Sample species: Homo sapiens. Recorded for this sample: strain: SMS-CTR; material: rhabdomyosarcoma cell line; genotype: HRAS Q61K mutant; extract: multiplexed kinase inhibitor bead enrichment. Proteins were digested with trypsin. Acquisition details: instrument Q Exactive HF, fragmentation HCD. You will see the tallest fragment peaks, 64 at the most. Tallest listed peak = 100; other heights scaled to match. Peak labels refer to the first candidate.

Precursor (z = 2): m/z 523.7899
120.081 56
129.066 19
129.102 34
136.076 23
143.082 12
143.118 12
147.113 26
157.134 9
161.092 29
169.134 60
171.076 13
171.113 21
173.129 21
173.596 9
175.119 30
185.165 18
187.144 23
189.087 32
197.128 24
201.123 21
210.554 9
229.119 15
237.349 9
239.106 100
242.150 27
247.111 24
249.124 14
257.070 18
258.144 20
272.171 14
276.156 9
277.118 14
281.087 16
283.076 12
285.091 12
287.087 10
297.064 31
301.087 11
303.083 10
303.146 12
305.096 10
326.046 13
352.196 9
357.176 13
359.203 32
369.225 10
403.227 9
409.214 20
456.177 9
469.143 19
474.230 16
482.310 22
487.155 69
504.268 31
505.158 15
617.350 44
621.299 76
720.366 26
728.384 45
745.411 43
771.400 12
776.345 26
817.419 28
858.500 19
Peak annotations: y1-H2O (129.102), y1 (147.113), a2 (161.092), b2-H2O (171.076), b2 (189.087), y2-H2O (258.144), y2 (276.156), int. QID (357.176), y4 (504.268), y5 (617.350), y6-NH3 (728.384), y6 (745.411), y7 (858.500)
Best match: TSIQIDLEK (near certain, 99%)
Precursor error: -0.3 ppm
Share of listed intensity explained: 24%
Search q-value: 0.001
Protein: Inhibitor of nuclear factor kappa-B kinase subunit beta (IKBKB, O14920)
Protein positions: 488-496
Taxon: Homo sapiens
Precursor neutral mass: 1045.565 Da
Residues the ladder does not order: T1-S2, D6-L7
Probably mixed in: LDPVFDSPR [z=2] - y1 (175.119), b2 (229.119), y2 (272.171), y3 (359.203), y4 (474.230), y5 (621.299), y6 (720.366), y7 (817.419)